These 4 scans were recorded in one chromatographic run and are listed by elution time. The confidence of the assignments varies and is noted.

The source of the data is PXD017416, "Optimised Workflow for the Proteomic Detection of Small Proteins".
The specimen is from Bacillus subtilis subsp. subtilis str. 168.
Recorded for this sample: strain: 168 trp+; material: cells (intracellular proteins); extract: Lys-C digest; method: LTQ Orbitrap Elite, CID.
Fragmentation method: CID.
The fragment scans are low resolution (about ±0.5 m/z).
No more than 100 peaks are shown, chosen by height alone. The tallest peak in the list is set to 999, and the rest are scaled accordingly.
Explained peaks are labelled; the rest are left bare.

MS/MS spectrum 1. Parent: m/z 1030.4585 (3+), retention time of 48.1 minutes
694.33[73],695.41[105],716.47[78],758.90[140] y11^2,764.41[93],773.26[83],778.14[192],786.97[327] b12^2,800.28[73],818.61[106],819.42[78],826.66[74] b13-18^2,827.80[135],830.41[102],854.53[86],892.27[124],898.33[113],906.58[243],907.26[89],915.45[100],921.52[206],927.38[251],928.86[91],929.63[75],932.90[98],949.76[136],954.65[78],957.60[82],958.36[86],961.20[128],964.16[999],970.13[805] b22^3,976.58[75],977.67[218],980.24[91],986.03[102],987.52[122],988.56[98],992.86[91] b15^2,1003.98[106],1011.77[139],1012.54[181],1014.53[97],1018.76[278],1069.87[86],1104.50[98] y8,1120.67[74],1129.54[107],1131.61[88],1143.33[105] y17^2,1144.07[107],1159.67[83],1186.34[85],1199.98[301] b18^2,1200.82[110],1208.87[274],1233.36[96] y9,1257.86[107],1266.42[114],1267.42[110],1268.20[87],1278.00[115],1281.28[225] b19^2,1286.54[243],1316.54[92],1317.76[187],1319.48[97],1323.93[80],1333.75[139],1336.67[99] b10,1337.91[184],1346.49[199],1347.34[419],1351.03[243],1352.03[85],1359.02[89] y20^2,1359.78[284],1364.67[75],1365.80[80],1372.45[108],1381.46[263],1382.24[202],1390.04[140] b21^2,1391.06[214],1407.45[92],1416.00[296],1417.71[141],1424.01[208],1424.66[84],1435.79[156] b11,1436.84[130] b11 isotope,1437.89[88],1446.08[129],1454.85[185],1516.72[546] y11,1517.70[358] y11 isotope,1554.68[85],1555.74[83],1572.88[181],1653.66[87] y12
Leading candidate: EIEWDMFRTQVHPWEREQYMSQY picked at isotope +1
ID confidence: doubtful, 35%
Lower-ranked matches: EIEWDMFRTQVHPWEREQYMSQ[+0.9840]Y, doubtful, 25%; EIEWDMFRTQVHPWEREQ[+0.9840]YMSQY, doubtful, 15%; EIEWDMFRTQ[+0.9840]VHPWEREQYMSQY, doubtful, 5%
Measured neutral mass: 3088.354 Da (M+1 peak)

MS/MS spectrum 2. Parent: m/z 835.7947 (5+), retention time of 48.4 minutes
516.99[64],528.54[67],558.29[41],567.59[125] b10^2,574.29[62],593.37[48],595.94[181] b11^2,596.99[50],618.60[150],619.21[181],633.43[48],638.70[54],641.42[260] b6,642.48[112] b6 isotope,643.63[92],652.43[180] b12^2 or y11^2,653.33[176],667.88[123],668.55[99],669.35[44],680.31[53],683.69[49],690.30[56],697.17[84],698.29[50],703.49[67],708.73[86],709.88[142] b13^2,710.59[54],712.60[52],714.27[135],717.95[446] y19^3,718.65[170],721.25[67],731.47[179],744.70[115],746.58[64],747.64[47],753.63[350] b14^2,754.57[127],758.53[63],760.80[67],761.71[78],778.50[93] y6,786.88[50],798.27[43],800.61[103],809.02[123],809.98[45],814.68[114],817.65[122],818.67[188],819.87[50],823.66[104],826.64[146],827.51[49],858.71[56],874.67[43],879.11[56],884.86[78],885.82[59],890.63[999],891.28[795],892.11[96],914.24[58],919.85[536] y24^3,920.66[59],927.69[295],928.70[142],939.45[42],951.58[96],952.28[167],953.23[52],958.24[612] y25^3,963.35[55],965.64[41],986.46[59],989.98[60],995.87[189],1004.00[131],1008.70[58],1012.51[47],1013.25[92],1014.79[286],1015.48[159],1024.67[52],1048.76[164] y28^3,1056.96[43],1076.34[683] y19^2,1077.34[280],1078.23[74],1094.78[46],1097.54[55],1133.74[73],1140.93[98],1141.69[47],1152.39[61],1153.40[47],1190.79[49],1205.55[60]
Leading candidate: ARNGEIPFFTGIDSPYEEPEAPELVLDSGQ[+0.9840]HDREAC[+57.0215]K
ID confidence: tentative, 60%
Lower-ranked matches: ARNGEIPFFTGIDSPYEEPEAPELVLDSGQHDREAC[+57.0215]K picked at isotope +1, doubtful, 25%; ARNGEIPFFTGIDSPYEEPEAPELVLDSGQHDR[+0.9840]EAC[+57.0215]K, doubtful, 5%
Taxon: Bacillus subtilis; Measured neutral mass: 4173.937 Da

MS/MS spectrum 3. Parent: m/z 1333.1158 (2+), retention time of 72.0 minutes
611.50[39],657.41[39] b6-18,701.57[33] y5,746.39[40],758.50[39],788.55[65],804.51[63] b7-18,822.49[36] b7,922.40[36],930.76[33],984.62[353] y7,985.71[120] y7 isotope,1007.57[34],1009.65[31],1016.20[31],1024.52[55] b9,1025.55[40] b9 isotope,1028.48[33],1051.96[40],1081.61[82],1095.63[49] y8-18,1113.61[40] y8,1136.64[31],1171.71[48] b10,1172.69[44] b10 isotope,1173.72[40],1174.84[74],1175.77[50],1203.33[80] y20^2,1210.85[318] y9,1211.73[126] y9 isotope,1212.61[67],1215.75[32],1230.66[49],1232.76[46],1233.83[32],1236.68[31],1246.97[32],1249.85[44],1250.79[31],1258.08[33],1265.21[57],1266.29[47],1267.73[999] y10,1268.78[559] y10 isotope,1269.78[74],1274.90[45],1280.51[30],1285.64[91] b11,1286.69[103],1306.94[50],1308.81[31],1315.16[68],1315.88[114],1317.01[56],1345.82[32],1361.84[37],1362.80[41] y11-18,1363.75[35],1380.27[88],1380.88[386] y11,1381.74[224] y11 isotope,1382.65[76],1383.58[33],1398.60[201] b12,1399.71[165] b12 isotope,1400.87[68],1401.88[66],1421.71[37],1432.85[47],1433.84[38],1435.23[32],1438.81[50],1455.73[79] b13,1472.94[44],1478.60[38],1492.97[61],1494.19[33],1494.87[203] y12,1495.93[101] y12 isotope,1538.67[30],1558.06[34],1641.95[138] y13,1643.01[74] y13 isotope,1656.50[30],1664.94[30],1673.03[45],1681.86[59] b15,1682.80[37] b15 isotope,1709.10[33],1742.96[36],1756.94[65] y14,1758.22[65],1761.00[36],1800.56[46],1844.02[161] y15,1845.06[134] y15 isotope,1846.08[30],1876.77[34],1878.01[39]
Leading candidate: EMEDLGFSDFNLGPEPE[+57.0215]FFLFK
ID confidence: tentative, 55%
Lower-ranked matches: EMEDLGFSDFNLGPEPEFFLFK[+57.0215], doubtful, 10%
Localization is not certain.
Measured neutral mass: 2664.217 Da

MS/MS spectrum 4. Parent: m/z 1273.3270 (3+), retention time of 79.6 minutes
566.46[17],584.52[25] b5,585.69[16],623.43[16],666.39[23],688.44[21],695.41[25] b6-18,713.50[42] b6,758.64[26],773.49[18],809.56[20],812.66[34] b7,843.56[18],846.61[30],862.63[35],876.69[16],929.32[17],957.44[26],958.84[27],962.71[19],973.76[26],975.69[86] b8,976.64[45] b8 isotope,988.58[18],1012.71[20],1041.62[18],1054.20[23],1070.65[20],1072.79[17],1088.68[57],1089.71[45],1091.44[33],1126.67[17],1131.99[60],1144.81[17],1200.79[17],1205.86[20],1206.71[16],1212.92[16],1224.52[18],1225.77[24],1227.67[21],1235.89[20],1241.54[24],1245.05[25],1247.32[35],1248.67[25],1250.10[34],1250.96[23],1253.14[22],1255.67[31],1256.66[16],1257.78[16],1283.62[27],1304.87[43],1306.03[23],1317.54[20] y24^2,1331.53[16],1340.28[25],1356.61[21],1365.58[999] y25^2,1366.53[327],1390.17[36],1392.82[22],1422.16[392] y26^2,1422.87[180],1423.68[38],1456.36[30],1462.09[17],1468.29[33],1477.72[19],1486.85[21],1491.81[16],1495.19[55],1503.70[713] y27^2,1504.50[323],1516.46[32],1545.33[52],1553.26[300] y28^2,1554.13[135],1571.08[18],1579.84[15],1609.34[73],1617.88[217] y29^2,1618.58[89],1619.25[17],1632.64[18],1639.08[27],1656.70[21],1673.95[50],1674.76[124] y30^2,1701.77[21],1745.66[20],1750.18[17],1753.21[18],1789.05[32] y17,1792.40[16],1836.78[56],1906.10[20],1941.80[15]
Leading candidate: ELDILEVYLPEQLSEEELRTIVN[+0.9840]ETIAEVGASSK
ID confidence: tentative, 55%
Lower-ranked matches: ELDILEVYLPEQ[+0.9840]LSEEELRTIVNETIAEVGASSK, doubtful, 10%; ELDILEVYLPEQLSEEELRTIVNETIAEVGASSK picked at isotope +1, doubtful, 5%
Measured neutral mass: 3816.959 Da